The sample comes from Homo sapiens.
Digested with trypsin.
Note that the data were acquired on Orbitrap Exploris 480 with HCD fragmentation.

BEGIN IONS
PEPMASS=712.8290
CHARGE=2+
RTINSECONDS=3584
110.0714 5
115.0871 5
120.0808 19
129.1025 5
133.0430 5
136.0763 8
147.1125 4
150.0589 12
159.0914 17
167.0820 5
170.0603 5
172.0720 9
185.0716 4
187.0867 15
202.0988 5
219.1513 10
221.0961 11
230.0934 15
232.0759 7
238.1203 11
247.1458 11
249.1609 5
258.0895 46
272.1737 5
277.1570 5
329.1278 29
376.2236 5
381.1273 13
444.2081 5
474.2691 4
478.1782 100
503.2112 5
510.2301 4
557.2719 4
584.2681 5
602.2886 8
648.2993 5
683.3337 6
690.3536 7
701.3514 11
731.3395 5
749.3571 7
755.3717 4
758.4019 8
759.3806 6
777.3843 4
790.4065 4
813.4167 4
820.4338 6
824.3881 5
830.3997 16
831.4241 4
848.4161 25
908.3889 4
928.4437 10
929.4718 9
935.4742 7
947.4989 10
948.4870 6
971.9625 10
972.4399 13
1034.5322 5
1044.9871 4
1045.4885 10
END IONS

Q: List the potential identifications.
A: VFVGATDSAVPC[+57.0215]AM
Conf.: 99%
Other candidates: -

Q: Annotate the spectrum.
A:
478.1782: y4
329.1278: internal PC[+57.0215]A
848.4161: b9
120.0808: immonium F
830.3997: b9-H2O
381.1273: y3
150.0589: y1
247.1458: b2
221.0961: y2
219.1513: a2
947.4989: b10
929.4718: b10-H2O
690.3536: b7
759.3806: b8-H2O
133.0430: immonium C(cam)
474.2691: b5
777.3843: b8

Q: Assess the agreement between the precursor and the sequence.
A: The calculated m/z comes out at 712.8311, for an error of -2.9 ppm.

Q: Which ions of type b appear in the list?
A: b2, b5, b7, b8, b9 and b10.